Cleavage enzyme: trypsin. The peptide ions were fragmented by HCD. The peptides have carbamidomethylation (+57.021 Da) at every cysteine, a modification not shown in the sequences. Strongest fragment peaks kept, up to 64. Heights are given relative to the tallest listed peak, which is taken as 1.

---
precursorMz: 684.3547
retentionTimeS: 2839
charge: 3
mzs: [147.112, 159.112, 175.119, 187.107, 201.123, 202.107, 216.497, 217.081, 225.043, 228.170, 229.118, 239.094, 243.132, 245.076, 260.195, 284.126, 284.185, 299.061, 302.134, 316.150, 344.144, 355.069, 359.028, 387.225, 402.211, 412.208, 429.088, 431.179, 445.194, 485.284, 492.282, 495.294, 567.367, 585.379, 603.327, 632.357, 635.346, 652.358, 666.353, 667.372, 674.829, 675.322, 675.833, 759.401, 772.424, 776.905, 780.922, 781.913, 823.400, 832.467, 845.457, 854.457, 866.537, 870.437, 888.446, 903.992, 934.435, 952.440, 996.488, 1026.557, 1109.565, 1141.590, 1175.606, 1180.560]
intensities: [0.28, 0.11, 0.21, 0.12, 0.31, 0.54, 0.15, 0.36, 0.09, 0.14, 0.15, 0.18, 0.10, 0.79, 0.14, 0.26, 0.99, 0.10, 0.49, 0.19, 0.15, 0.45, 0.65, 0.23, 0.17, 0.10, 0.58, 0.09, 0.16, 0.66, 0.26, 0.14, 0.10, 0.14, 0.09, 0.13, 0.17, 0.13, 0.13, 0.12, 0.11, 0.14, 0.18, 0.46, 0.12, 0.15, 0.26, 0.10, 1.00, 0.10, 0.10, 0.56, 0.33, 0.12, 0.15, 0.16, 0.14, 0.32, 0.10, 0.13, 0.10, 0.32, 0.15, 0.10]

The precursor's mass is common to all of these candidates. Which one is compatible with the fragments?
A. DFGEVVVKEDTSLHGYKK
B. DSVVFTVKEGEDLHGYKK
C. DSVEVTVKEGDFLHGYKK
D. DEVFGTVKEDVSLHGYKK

D, DEVFGTVKEDVSLHGYKK. Ion matches (b and y): 4 for A, 4 for B, 5 for C and 11 for D.

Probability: 99%
Fragment ions: 147.112 y1; 217.081 a2; 245.076 b2; 316.150 a3; 344.144 b3; 431.179 internal EDVS; 495.294 y4; 632.357 y5; 652.358 y11++; 780.922 y14++; 832.467 y7; 845.457 y15-H2O++; 854.457 y15++; 903.992 y16++; 1175.606 y10
Looks chimeric with: VSDIEPSM(ox)PFTK, 2+, precursor 683.83. Ions: 187.107 b2; 302.134 b3; 492.282 y4; 823.400 y7; 952.440 y8; 1180.560 y10